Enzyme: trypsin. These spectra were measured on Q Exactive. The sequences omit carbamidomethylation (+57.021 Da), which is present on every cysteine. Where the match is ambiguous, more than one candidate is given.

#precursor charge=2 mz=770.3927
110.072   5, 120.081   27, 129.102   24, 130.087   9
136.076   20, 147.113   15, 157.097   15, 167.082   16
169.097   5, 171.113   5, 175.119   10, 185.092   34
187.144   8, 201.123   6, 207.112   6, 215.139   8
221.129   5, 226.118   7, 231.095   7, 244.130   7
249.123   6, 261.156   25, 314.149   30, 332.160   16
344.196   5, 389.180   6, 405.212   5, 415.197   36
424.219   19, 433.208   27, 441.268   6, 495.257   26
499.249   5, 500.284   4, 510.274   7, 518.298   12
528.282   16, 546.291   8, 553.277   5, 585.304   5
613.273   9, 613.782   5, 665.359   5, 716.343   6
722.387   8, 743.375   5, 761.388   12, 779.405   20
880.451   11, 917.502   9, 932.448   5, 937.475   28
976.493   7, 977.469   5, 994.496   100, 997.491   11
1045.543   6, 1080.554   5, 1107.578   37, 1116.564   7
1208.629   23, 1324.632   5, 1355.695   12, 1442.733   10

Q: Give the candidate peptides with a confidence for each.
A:
#1 PSFTLGGTGGGIAYNK	0.99

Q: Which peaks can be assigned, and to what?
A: y1 147.11 | y2 261.16 | y3 424.22 | y4 495.26 | y6 665.36 | y7 722.39 | y8 779.41 | y9 880.45 | y10 937.48 | y11 994.50 | y12 1107.58 | y13 1208.63 | y14 1355.70 | y15 1442.73 | b2 185.09 | b3 332.16 | b4 433.21 | b5 546.29 | b8 761.39 | b11 932.45 | b13 1116.56 | y1-H2O 129.10 | y1-NH3 130.09 | y2-NH3 244.13 | y11-H2O 976.49 | y11-NH3 977.47 | b2-H2O 167.08 | b3-H2O 314.15 | b4-H2O 415.20 | b5-H2O 528.28 | b6-H2O 585.30 | b8-H2O 743.38 | a2 157.10 | a4 405.21 | a5 518.30 | int(LG) 171.11 | int(TL-CO) 187.14 | int(TL) 215.14 | int(FT-CO) 221.13 | int(FT) 249.12 | immonium F 120.08 | immonium Y 136.08